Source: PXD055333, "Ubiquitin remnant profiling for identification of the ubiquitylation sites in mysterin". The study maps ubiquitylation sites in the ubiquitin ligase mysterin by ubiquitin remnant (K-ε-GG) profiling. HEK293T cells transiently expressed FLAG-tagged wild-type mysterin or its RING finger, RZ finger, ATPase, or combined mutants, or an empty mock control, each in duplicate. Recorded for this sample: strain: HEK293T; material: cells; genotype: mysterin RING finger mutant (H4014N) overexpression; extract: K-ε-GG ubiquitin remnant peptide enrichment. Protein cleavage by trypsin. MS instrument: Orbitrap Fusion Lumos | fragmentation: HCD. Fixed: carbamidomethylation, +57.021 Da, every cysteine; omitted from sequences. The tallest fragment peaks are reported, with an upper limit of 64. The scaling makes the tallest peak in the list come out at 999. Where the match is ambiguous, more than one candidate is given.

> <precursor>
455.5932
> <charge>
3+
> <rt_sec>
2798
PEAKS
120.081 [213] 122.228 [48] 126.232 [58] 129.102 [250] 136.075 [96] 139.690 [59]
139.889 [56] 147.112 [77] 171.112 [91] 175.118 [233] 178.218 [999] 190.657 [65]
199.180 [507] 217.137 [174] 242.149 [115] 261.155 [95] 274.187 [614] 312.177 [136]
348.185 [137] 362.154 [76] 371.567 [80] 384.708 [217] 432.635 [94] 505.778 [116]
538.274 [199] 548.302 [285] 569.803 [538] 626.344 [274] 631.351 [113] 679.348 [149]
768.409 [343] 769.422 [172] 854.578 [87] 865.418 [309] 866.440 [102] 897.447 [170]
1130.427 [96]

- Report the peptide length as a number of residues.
  Length: 11 residues.

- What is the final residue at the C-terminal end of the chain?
  That is arginine (R).

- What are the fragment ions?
    175.118 y1
  274.187 y2
  631.351 y4
  768.409 y5
  384.708 y5^2
  897.447 y6
  505.778 y7^2
  569.803 y9^2
  626.344 y10^2
  199.180 a2
  171.112 int LG
  242.149 int LGA

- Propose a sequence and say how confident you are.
    LLGALEHK(gg)DVR	99%

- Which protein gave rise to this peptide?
  Phosphatidylinositol N-acetylglucosaminyltransferase subunit A (PIGA, P37287), residues 286 to 296.